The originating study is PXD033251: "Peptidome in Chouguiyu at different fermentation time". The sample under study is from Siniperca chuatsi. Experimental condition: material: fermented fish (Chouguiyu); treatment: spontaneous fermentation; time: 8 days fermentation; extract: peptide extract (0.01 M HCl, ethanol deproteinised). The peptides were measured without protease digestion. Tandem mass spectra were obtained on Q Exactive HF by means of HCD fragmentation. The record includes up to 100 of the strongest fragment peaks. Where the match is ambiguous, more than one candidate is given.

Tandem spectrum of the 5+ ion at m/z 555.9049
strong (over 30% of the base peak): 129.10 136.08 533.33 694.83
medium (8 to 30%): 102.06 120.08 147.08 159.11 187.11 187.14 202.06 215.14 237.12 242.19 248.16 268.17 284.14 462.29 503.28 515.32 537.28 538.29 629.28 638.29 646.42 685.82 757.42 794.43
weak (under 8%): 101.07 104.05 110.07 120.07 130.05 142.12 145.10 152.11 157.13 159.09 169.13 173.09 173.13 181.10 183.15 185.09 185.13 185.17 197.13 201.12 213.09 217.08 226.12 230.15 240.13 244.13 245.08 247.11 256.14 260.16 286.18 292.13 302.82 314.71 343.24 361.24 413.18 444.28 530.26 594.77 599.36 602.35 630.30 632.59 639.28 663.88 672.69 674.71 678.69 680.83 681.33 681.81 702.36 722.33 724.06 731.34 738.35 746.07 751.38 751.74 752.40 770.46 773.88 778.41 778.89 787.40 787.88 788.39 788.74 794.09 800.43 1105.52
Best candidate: LTYQTEEDKKNVVRLQDLVDKLQ (confidence 90%)
Modifications: none
Molecular formula: C121H203N33O41
Calculated mass: 2774.4814 Da
Backbone bonds with an ion: 9 of 22
Order not fixed by the main ion series: L1-T2, Y3-Q4, T5-D8, N11-V12, V13-L18, D20-K21
Identified fragments: 101.07 (imm Q) | 102.06 (imm E) | 130.05 (y1-NH3) | 136.08 (imm Y) | 147.08 (y1) | 187.14 (a2) | 197.13 (b2-H2O) | 215.14 (b2) | 260.16 (y2) | 503.28 (y4) | 599.36 (y15+++) | 602.35 (y5) | 663.88 (y11++) | 757.42 (y19+++) | 770.46 (y13++)